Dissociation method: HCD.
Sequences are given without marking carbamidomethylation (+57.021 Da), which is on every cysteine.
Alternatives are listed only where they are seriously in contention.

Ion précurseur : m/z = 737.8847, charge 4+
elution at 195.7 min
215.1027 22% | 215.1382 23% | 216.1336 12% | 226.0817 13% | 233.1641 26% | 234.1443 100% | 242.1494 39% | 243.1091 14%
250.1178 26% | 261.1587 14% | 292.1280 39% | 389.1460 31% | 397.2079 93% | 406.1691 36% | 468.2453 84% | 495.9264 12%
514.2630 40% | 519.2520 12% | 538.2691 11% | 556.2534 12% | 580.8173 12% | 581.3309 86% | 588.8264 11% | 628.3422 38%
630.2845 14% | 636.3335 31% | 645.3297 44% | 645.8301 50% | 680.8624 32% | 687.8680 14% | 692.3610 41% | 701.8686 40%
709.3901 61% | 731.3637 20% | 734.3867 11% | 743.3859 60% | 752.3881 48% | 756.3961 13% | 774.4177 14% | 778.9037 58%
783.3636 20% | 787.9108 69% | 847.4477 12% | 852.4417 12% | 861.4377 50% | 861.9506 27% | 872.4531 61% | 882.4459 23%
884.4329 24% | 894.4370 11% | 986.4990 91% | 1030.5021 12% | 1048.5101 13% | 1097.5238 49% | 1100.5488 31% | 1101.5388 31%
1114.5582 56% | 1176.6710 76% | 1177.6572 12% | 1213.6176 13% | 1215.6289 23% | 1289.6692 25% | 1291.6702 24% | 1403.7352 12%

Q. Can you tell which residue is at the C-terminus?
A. That is lysine (K).

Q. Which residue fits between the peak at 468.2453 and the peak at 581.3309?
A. The spacing comes out at 113.0856. That corresponds to leucine or isoleucine (L/I), residue mass 113.0841.

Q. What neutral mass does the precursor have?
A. First m/z − 1.00728, then × 4: 2947.510 Da.

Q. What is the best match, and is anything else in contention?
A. VDLKNTGREEFLTAFLQNYQLAYSK (confidence 0.99)

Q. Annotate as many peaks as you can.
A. 234.1443 = y2, 397.2079 = y3, 986.4990 = y8, 581.3309 = y5, 468.2453 = y4, 787.9108 = b14++, 872.4531 = y7, 709.3901 = y6, 743.3859 = b13-H2O++, 778.9037 = b14-H2O++, 1114.5582 = y9, 861.4377 = b15++, 645.8301 = b11++ 13C, 1097.5238 = y9-NH3, 752.3881 = b13++, 645.3297 = b11++, 692.3610 = y6-NH3, 701.8686 = b12++, 242.1494 = internal LQ, 292.1280 = internal YQ, 636.3335 = b11-H2O++, 233.1641 = internal FL-CO, 1289.6692 = b11, 215.1382 = internal LT, 215.1027 = b2, 261.1587 = internal FL, 243.1091 = internal QN, 687.8680 = y11++, 852.4417 = b15-H2O++, 216.1336 = y2-H2O

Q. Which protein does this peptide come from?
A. IgGFc-binding protein (FCGBP, Q9Y6R7), residues 26 to 50.

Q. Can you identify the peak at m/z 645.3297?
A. The peak at m/z 645.3297 is the ion b11++, which here means the first 11 residues (VDLKNTGREEF), charge 2+.